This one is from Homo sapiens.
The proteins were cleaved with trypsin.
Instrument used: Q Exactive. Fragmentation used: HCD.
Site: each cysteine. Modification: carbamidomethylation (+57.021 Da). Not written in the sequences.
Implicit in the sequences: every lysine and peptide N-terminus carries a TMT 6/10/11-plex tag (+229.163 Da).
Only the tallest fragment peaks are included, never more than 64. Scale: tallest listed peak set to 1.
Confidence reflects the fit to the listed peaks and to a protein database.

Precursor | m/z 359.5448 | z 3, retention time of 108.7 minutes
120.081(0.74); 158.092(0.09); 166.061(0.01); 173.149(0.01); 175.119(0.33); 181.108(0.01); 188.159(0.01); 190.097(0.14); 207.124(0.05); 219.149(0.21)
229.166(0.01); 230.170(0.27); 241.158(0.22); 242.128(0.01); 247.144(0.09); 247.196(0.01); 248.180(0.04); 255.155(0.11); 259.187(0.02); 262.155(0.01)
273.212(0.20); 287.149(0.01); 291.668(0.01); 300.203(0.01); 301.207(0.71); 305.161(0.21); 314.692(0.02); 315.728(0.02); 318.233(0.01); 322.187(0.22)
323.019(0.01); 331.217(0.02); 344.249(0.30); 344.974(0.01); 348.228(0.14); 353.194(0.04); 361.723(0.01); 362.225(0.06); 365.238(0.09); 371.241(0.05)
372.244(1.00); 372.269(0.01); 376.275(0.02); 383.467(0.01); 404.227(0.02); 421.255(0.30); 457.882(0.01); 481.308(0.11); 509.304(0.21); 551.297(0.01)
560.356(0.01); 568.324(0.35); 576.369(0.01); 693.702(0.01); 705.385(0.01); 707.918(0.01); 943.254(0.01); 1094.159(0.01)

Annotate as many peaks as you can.
175.12 y1+
322.19 y2+
421.26 y3+
568.32 y4+
705.39 y5+
353.19 y5++
301.21 b1+
372.24 b2+
509.30 b3+
255.16 b3++
158.09 y1-NH3+
305.16 y2-NH3+
404.23 y3-NH3+
551.30 y4-NH3+
273.21 a1+
344.25 a2+
481.31 a3+
219.15 int FV-CO
247.14 int FV
120.08 imm. F
230.17 tag ion

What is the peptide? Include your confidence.
AAHFVFR - 99%

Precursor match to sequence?
Expected m/z 359.5449; deviation -0.4 ppm.